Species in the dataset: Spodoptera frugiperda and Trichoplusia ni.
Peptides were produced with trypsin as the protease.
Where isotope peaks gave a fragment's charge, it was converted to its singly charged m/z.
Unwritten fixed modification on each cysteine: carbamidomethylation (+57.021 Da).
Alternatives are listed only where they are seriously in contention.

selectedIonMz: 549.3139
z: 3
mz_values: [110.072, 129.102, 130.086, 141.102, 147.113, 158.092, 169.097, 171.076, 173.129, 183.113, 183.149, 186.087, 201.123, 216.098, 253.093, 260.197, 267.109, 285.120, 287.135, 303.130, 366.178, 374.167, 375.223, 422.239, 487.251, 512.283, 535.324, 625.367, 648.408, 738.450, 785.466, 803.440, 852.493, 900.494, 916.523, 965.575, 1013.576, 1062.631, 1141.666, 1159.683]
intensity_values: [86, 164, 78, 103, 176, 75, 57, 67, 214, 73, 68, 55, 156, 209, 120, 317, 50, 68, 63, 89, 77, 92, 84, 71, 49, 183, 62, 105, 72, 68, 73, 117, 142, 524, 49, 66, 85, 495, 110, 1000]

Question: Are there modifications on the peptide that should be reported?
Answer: Negative.

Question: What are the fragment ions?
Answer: 147.11 (y1) | 260.20 (y2) | 375.22 (y3) | 512.28 (y4) | 625.37 (y5) | 738.45 (y6) | 852.49 (y7) | 965.58 (y8) | 1062.63 (y9) | 1159.68 (y10) | 201.12 (b2) | 487.25 (b5) | 129.10 (y1-H2O) | 130.09 (y1-NH3) | 1141.67 (y10-H2O) | 183.11 (b2-H2O) | 173.13 (a2) | 141.10 (int. AP-CO) | 158.09 (int. NA-CO) | 169.10 (int. AP) | 186.09 (int. NA) | 216.10 (int. TN) | 253.09 (int. HD) | 285.12 (int. STN-H2O) | 287.14 (int. TNA) | 303.13 (int. STN) | 366.18 (int. LHD) | 374.17 (int. STNA) | 422.24 (int. PPLN) | 535.32 (int. PPLNL) | 648.41 (int. PPLNLL) | 110.07 (Imm-H)

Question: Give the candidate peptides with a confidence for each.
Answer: ISTNAPPLNLLHDLK
Assignment confidence: almost certain
Could also be: none in contention

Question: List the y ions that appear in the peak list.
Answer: y1, y2, y3, y4, y5, y6, y7, y8, y9 and y10.

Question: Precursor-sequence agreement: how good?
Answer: We calculate m/z 549.3139, so the error is 0.0 ppm.

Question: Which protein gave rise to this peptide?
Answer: SFRICE_021592 (SFRICE_021592, A0A2H1VEV3, Spodoptera frugiperda), residues 685 to 699; it is shared, with other genes numbering 1.